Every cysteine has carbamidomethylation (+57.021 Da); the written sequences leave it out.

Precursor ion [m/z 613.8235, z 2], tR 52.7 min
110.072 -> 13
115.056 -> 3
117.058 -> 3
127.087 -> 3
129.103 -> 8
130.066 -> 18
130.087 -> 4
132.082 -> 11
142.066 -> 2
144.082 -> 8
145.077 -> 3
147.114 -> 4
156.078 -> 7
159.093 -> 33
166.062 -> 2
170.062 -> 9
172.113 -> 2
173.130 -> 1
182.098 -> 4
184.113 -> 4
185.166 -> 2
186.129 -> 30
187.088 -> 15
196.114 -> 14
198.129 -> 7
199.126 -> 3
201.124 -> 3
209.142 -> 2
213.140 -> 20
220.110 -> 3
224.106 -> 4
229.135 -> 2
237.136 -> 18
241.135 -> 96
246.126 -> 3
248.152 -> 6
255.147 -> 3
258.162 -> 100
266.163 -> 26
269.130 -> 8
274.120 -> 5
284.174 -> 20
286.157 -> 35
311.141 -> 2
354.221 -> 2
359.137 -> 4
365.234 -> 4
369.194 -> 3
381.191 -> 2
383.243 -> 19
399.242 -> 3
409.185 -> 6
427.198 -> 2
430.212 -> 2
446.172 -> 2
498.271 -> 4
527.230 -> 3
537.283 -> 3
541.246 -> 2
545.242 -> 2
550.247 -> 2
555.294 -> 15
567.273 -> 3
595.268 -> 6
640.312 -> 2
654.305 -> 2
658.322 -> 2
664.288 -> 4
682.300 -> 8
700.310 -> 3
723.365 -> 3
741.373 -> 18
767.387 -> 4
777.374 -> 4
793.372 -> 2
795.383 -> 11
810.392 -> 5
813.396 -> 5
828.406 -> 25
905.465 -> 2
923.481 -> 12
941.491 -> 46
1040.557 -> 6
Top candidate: WVLSWGDVHK
Conf.: 99%
Mods: none
Chemical formula: C59H83N15O14
Precursor mass error: +6.6 ppm
Explained intensity: 55%
Protein match: Follistatin-related protein 4 (FSTL4, Q6MZW2)
Protein positions: 557-566
Neutral mass: 1225.632 Da
Order not shown by the fragments: none
Matched peaks: y(1) 147.11, y(2) 284.17, y(3) 383.24, y(4) 498.27, y(5) 555.29, y(6) 741.37, y(7) 828.41, y(8) 941.49, y(9) 1040.56, b(2) 286.16, b(3) 399.24, y(1)-H2O 129.10, y(1)-NH3 130.09, y(2)-H2O 266.16, y(3)-H2O 365.23, y(5)-H2O 537.28, y(6)-H2O 723.37, y(7)-H2O 810.39, y(8)-H2O 923.48, a(2) 258.16, internal-LS-CO 173.13, internal-LS 201.12, internal-VH-CO 209.14, internal-VH 237.14, internal-SW-CO 246.13, internal-SW 274.12, internal-WGD 359.14, internal-GDVH 409.19, internal-SWGD 446.17, H immonium 110.07, W immonium 159.09

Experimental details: This sample is of Homo sapiens origin. Fragmentation used: HCD.